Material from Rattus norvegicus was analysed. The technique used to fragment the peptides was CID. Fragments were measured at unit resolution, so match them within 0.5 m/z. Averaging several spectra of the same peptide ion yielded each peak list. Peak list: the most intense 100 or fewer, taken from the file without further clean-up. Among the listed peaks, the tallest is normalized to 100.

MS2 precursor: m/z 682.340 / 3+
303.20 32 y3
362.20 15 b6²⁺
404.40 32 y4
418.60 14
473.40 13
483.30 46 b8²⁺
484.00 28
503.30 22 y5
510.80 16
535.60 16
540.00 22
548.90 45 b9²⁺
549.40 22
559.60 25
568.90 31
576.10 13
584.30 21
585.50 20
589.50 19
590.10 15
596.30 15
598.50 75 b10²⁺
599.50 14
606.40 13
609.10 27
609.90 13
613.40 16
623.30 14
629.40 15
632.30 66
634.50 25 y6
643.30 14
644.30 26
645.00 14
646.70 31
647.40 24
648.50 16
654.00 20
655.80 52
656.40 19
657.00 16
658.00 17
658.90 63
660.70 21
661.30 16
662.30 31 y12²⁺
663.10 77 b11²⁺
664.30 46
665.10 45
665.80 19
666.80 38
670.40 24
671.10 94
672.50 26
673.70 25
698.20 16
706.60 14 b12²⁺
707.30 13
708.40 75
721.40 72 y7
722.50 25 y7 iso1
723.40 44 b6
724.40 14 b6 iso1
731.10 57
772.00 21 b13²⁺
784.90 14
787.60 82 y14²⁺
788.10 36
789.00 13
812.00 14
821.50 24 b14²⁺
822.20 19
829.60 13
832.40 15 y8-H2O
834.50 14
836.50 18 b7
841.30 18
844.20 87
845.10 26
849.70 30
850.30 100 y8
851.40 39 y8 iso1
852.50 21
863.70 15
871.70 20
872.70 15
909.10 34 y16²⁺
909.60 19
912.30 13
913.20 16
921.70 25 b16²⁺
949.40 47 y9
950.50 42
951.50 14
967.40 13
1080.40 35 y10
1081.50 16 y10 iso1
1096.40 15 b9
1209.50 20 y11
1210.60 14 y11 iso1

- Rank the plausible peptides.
    DLNKDHIEMVESMVTVGK | 99%

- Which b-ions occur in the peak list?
  b6, b7, b8, b9, b10, b11, b12, b13, b14 and b16.

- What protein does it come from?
  Adenosine 5'-monophosphoramidase HINT3 (Hint3, Q8K3P7), residues 91 to 108.

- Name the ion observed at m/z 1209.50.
  The signal at m/z 1209.50 corresponds to y11, namely the last 11 residues (EMVESMVTVGK), charge 1+.